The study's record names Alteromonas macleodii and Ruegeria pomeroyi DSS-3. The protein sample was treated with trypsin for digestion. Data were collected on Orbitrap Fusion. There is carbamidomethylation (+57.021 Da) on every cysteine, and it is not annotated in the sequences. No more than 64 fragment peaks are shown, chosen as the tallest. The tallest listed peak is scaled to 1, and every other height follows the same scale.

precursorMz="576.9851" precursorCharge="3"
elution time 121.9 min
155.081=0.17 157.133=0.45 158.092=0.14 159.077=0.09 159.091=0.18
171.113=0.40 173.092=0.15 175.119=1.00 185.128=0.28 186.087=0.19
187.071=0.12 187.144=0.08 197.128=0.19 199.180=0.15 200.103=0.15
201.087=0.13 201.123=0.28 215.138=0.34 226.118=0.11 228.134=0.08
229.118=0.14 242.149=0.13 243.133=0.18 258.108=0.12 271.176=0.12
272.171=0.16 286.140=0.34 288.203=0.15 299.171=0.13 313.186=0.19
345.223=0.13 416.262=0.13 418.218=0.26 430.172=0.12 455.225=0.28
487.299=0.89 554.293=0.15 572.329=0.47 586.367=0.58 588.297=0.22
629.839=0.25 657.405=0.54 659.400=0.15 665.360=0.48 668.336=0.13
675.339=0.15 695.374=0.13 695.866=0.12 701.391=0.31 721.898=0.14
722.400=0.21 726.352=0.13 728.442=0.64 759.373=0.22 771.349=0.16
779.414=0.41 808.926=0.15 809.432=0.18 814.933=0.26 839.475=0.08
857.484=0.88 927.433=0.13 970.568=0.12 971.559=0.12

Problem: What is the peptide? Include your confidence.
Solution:
1) ALQGGFGQIEAAVAQIR	99%

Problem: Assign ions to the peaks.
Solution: y1 +R at 175.119 | y2 +I at 288.203 | y3 +Q at 416.262 | y4 +A at 487.299 | y5 +V at 586.367 | y6 +A at 657.405 | y7 +A at 728.442 | y8 +E at 857.484 | y9 +I at 970.568 | b2 +AL at 185.128 | b3 +Q at 313.186 | b8 at 759.373 | y1-NH3 at 158.092 | y2-NH3 at 271.176 | y8-H2O at 839.475 | a2 at 157.133 | internal AV at 171.113 | internal EA-CO at 173.092 | internal QG at 186.087 | internal AQ at 200.103 | internal EA at 201.087 | internal IE-CO at 215.138 | internal LQ at 242.149 | internal IE at 243.133 | internal LQG at 299.171

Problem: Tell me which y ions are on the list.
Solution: y1, y2, y3, y4, y5, y6, y7, y8 and y9.